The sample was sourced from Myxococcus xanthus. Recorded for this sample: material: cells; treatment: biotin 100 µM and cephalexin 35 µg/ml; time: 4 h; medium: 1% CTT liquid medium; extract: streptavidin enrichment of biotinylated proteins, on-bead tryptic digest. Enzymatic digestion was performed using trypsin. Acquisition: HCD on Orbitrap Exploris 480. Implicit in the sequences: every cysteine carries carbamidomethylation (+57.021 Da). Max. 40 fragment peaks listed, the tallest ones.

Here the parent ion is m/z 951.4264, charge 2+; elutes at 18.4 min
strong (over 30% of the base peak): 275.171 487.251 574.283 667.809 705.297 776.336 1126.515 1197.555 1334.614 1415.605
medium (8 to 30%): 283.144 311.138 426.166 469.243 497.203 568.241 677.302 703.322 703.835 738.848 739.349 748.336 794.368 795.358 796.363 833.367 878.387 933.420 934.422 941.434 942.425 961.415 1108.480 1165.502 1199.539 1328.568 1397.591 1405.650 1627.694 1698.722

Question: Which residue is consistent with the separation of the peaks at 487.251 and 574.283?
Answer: Delta = 87.032; match: serine (S) (residue mass 87.032).

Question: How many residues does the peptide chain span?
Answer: Peptide length = 18 residues.

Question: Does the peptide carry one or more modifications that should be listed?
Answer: None.

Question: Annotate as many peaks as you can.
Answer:
275.17: y3 +AGK
487.25: y5 +PD
574.28: y6 +S
794.37: y8 +GY
941.43: y9 +F
1126.52: y11 +GQ
1197.56: y12 +A
1334.61: y13 +H
667.81: y13^2
1405.65: y14 +A
703.32: y14^2
738.85: y15^2 +A
796.36: y16^2 +D
311.14: b2 +FY
426.17: b3 +D
497.20: b4 +A
568.24: b5 +A
705.30: b6 +H
776.34: b7 +A
961.42: b9 +GQ
1108.48: b10 +F
1165.50: b11 +G
1328.57: b12 +Y
1415.61: b13 +S
1627.69: b15 +PD
1698.72: b16 +A
469.24: y5-18
1397.59: b13-18
283.14: a2
677.30: a6
748.34: a7
933.42: a9
942.43: prec-18^2
739.35: y15^2 M+1

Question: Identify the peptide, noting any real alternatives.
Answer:
#1 FYDAAHAGQFGYSPDAGK (prob. 0.99)

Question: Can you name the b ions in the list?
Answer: b2, b3, b4, b5, b6, b7, b9, b10, b11, b12, b13, b15 and b16.